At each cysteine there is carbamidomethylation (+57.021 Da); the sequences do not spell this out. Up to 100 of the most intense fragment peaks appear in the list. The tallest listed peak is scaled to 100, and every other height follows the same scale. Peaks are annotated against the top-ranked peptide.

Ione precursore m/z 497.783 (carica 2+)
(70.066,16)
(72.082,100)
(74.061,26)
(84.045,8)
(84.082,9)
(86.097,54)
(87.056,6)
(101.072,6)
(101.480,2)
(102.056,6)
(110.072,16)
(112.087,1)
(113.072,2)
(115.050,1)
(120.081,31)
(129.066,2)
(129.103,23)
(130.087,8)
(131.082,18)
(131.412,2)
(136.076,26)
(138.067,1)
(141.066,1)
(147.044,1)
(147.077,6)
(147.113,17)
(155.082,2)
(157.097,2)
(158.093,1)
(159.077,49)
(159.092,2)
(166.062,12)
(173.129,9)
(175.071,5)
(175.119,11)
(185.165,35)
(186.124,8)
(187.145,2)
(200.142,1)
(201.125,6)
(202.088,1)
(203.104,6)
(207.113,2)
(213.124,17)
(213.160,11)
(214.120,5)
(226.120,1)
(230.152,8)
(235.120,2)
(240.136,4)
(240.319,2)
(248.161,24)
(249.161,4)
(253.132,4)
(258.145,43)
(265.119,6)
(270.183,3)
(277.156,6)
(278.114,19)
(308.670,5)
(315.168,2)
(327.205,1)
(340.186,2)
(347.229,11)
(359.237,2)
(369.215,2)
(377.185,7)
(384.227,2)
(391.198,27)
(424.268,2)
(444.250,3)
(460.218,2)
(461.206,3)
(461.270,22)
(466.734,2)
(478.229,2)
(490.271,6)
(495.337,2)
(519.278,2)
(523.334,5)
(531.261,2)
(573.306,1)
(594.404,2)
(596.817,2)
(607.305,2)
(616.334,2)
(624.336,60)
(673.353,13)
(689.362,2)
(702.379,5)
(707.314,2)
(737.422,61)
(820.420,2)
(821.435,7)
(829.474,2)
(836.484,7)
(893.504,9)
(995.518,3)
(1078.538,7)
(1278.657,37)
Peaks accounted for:
- y1 +K, 147.113
- y2 +T, 248.161
- y3 +V, 347.229
- y4 +N, 461.270
- y5 +Y, 624.336
- y6 +I, 737.422
- y6 2+, 369.215
- y7 +V, 836.484
- y8 +G, 893.504
- b2 +TG, 159.077
- b3 +V, 258.145
- y1-H2O, 129.103
- y1-NH3, 130.087
- y4-NH3, 444.250
- y5-NH3, 607.305
- b2-H2O, 141.066
- b3-H2O, 240.136
- a1, 74.061
- a2, 131.082
- a3, 230.152
- int(GV), 157.097
- int(VT-CO), 173.129
- int(VI-CO), 185.165
- int(NV-CO), 186.124
- int(VT), 201.125
- int(VI), 213.160
- int(NV), 214.120
- int(IY-CO), 249.161
- int(GVI), 270.183
- int(IY), 277.156
- int(YN), 278.114
- int(NVT), 315.168
- int(YNV), 377.185
- int(IYN), 391.198
- int(YNVT), 478.229
- V immonium, 72.082
- K-NH3 immonium, 84.082
- L/I immonium, 86.097
- N immonium, 87.056
- Y immonium, 136.076
Match: TGVIYNVTK [secure]
Formula: C45H75N11O14 | Matched intensity: 71% | Bonds covered: 8 of 8 | Precursor neutral mass: 993.551 Da | Order not fixed by the main ion series: none

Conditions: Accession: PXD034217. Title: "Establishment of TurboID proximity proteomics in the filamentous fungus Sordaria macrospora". organism=Sordaria macrospora. Sample conditions: material: mycelium; medium: Sordaria Westergaard's medium with 50 nM biotin and 40 mg/L arginine; time: 4 days growth; treatment: biotin boost 10 µM, 30 min; extract: biotin affinity purification (Strep-Tactin). Enzyme: trypsin. The measurements were made on Q Exactive HF. Multiply charged fragments may be listed at their singly charged m/z, since the data were charge-deconvoluted.